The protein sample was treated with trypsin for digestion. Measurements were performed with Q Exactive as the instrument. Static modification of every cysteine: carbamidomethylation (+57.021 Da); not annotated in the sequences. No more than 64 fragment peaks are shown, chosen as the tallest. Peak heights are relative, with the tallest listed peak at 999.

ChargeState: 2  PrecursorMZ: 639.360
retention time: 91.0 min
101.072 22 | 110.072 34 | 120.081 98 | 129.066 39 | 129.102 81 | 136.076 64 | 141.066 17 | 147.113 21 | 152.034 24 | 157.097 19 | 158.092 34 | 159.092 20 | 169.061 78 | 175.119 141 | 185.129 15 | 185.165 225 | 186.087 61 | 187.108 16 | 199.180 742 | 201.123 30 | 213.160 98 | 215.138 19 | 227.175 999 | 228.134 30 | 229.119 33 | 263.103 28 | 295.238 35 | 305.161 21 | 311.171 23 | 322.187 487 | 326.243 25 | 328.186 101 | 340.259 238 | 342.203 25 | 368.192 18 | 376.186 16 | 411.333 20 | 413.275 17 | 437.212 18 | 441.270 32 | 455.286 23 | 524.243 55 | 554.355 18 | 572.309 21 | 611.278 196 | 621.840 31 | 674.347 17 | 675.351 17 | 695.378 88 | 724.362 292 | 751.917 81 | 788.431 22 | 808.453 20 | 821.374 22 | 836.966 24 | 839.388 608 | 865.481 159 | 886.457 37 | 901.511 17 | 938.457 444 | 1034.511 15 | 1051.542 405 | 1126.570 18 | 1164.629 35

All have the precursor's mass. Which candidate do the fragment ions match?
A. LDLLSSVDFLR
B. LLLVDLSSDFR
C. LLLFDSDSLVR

Select B (LLLVDLSSDFR). b and y ions matched to peaks: 5 for A, 13 for B and 6 for C.

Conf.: firm, 99%
Marked peaks: 175.12 (y1); 322.19 (y2); 437.21 (y3); 524.24 (y4); 611.28 (y5); 724.36 (y6); 839.39 (y7); 938.46 (y8); 1051.54 (y9); 1164.63 (y10); 227.18 (b2); 340.26 (b3); 554.36 (b5); 158.09 (y1-NH3); 305.16 (y2-NH3); 821.37 (y7-H2O); 1034.51 (y9-NH3); 199.18 (a2); 185.17 (internal-LV-CO); 201.12 (internal-LS); 213.16 (internal-LV); 229.12 (internal-DL); 263.10 (internal-DF); 326.24 (internal-LLV); 328.19 (internal-LVD); 441.27 (internal-LLVD); 120.08 (F immonium)